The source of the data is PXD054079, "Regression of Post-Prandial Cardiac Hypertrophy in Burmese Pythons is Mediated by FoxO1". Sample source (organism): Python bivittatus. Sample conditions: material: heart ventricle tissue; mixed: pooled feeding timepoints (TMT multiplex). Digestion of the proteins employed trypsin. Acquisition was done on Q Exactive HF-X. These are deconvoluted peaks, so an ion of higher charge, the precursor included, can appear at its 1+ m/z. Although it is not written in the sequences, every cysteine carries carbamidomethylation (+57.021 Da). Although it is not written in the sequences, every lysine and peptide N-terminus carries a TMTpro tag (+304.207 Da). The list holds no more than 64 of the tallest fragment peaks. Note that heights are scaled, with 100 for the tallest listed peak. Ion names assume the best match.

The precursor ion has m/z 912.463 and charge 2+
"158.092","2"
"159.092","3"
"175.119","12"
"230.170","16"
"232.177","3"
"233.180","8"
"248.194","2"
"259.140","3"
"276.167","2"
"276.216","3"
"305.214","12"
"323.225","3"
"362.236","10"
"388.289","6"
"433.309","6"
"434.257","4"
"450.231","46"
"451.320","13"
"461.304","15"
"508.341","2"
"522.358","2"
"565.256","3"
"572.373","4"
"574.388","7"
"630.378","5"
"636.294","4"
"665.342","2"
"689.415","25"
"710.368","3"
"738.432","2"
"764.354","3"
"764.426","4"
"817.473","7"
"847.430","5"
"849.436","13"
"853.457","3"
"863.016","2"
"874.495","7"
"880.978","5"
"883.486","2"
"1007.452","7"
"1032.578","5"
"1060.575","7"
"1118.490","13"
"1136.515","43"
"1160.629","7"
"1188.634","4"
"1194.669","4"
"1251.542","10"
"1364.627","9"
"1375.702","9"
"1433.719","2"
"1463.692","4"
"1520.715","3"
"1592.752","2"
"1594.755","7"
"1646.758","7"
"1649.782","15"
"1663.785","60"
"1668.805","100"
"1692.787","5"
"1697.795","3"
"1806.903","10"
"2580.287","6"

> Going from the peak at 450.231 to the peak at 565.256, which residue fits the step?
Peak-to-peak difference 115.025; matches aspartate (D), residue mass 115.027.

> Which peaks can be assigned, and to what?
[(175.12, "y1"), (276.17, "y2"), (450.23, "y4"), (565.26, "y5"), (636.29, "y6"), (764.35, "y7"), (1007.45, "y9"), (362.24, "b1"), (461.30, "b2"), (574.39, "b3"), (689.42, "b4"), (817.47, "b5"), (874.50, "b6"), (1060.58, "b7"), (1188.63, "b8"), (158.09, "y1-NH3"), (259.14, "y2-NH3"), (1118.49, "y10-NH3"), (433.31, "a2"), (1032.58, "a7"), (159.09, "immonium W"), (305.21, "whole tag")]

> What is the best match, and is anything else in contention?
  GVLDQGWQADSSTR - firm

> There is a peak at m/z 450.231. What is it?
mz=450.231; ion=y4; description=the last 4 residues (SSTR), charge 1+

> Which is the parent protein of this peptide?
COP9 signalosome complex subunit 8 (COPS8, A0A9F2N9N2), residues 178 to 191.

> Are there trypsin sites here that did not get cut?
None.

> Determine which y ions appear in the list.
y1, y2, y4, y5, y6, y7 and y9.